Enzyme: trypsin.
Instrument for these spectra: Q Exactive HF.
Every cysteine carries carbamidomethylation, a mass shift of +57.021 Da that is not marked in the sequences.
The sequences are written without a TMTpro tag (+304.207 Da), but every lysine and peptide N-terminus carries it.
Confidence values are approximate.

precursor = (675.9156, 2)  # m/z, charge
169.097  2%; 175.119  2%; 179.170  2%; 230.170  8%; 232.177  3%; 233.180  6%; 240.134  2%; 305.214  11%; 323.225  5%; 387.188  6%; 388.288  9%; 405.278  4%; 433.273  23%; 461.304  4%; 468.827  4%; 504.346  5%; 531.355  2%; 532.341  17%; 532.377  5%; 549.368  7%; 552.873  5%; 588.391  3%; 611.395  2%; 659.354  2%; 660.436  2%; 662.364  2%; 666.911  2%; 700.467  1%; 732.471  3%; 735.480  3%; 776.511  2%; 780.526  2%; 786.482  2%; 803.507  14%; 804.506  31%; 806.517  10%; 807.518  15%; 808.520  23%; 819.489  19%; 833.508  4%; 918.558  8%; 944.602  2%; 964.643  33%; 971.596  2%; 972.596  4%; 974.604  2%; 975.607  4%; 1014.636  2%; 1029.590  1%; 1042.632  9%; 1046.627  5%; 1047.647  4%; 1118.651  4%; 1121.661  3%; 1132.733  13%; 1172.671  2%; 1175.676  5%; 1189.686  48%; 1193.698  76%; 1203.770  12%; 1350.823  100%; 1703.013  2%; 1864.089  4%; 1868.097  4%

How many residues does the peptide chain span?
The peptide is 7 residues long.

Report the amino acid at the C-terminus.
E = glutamate.

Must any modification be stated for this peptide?
No modification to report.

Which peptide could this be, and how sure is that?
{"QVKPAAE": "high, 99%"}

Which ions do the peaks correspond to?
1350.823 = precursor, 964.643 = b(3), 433.273 = b(1), 819.489 = y(5), 532.341 = b(2), 1132.733 = b(5), 1203.770 = b(6), 305.214 = intact tag, 918.558 = y(6), 387.188 = y(4), 504.346 = a(2), 405.278 = a(1), 531.355 = b(4)^2, 666.911 = precursor-H2O^2, 240.134 = int. PAA, 700.467 = int. VKPA

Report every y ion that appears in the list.
y4, y5 and y6.

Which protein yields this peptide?
Dynactin 3-like 1 (Dctn3l1, A0ABK0LUS4), residues 180 to 186; it is shared, with other genes numbering 1.

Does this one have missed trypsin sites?
Missed cleavages: none.

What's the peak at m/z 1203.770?
The annotation at m/z 1203.770 is b(6), which stands for the first 6 residues (QVKPAA), charge 1+.